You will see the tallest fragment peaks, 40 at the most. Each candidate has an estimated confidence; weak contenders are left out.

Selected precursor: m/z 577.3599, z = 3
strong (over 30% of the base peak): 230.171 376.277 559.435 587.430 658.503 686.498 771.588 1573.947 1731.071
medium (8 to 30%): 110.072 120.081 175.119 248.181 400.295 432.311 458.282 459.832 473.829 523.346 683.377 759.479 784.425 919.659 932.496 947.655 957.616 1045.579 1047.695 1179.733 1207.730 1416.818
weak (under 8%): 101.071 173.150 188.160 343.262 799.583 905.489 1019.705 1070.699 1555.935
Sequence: [TMT6plex]-K[TMT6plex]VLFTC[Carbamidomethyl]FK[TMT6plex]
P(correct): 0.99
Mods: a TMT 6/10/11-plex tag on the N-terminus, a TMT 6/10/11-plex tag on K1, carbamidomethylation on C6 and a TMT 6/10/11-plex tag on K8; Chemical formula: C74[13C]12H139N14[15N]3O17S; Precursor mass error: +0.5 ppm; Matched intensity: 60%; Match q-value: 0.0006; Order not shown by the fragments: none
Assigned peaks: tag ion 230.171, a2 658.503, b1 587.430, b2 686.498, y1 376.277, a3 771.588, a1 559.435, b3(2+) 400.295, imm(F) 120.081, y3 683.377, y4 784.425, y2 523.346, b5 1047.695, a6 1179.733, b6 1207.730, b4(2+) 473.829, b3 799.583, a5 1019.705

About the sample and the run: Origin (species): Homo sapiens. The peptides result from digestion with trypsin. The measurements were made on Q Exactive HF-X. Processing: isotope clusters collapsed and converted to charge 1; other peaks left as measured.